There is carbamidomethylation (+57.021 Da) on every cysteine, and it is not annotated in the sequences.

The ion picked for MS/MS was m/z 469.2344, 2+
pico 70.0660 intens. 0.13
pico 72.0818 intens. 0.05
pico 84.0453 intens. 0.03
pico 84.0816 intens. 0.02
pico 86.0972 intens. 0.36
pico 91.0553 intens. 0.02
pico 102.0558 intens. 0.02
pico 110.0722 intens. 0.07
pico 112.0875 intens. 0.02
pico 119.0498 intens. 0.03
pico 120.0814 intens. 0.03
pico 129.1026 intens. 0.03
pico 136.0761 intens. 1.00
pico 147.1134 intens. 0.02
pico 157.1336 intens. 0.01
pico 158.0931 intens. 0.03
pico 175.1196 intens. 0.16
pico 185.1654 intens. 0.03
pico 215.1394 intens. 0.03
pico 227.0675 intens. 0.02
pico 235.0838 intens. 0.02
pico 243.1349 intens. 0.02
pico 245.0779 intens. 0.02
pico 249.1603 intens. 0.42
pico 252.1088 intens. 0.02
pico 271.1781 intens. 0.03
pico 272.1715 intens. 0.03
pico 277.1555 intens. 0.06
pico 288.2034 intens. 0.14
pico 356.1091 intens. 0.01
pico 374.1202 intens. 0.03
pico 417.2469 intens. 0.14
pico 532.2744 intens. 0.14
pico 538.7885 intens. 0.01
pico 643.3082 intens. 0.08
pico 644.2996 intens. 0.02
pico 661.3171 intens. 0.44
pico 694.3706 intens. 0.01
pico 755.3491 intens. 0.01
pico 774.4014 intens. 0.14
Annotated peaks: 175.1196 y1 +R | 288.2034 y2 +L | 417.2469 y3 +E | 532.2744 y4 +D | 661.3171 y5 +E | 774.4014 y6 +L | 277.1555 b2 +YL | 158.0931 y1-NH3 | 271.1781 y2-NH3 | 643.3082 y5-H2O | 249.1603 a2 | 215.1394 int LE-CO | 227.0675 int ED-H2O | 243.1349 int LE | 245.0779 int ED | 356.1091 int EDE-H2O | 374.1202 int EDE | 84.0453 Imm-E-H2O | 86.0972 Imm-L/I | 102.0558 Imm-E | 112.0875 Imm-R-NH3 | 136.0761 Imm-Y
Sequence: YLEDELR
Probability: 0.99
Chemical formula: C41H64N10O15 | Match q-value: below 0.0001 | Stretches of unproven order: none

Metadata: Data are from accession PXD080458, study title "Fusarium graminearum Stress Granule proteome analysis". The material is from Fusarium graminearum. Sample details: extract: stress granule-enriched fraction. Digested with trypsin. Data acquired on Q Exactive.